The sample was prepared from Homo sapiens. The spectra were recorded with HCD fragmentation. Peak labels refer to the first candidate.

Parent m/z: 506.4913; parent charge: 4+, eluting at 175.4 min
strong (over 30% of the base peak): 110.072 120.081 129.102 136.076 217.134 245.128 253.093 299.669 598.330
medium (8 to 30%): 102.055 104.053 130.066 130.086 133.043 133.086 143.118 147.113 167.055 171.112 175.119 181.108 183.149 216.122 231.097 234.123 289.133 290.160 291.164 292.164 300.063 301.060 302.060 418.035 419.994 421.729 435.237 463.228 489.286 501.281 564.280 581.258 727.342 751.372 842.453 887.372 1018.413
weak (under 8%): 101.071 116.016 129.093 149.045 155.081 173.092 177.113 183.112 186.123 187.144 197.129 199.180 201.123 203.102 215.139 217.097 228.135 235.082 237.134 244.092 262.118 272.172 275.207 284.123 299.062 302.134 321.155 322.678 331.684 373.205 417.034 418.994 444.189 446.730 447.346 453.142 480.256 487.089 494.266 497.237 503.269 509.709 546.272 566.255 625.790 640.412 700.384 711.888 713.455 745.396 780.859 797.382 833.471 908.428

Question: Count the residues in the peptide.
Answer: 16 residues long.

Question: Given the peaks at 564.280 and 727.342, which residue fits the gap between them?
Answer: They sit 163.062 apart, and that matches tyrosine (Y) (residue mass 163.063).

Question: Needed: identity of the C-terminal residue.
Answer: Lysine, written K.

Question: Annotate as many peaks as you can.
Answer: 129.102 y1-H2O; 253.093 b2; 110.072 imm H; 136.076 imm Y; 887.372 y6; 133.043 imm C(cam); 435.237 y3; 104.053 imm M; 463.228 b4; 147.113 y1; 727.342 y5; 1018.413 y7; 130.086 y1-NH3; 564.280 y4; 102.055 imm E; 745.396 b7-H2O; 446.730 b8^2+; 494.266 b9-H2O^2+; 546.272 y4-H2O; 503.269 b9^2+; 453.142 internal-C(+57.02)YE; 284.123 internal-ATE-H2O; 235.082 b2-H2O; 509.709 y7^2+; 566.255 y8^2+; 331.684 b6^2+; 373.205 b7-H2O^2+; 275.207 y2; 302.134 internal-ATE; 322.678 b6-H2O^2+; 780.859 y12^2+; 444.189 y6^2+

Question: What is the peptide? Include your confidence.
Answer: HDPIKATEIMC(+57.02)YEC(+57.02)KK
Confidence in the match: 99%

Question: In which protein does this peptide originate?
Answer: Prostate and testis expressed protein 2 (PATE2, Q6UY27), residues 21 to 36.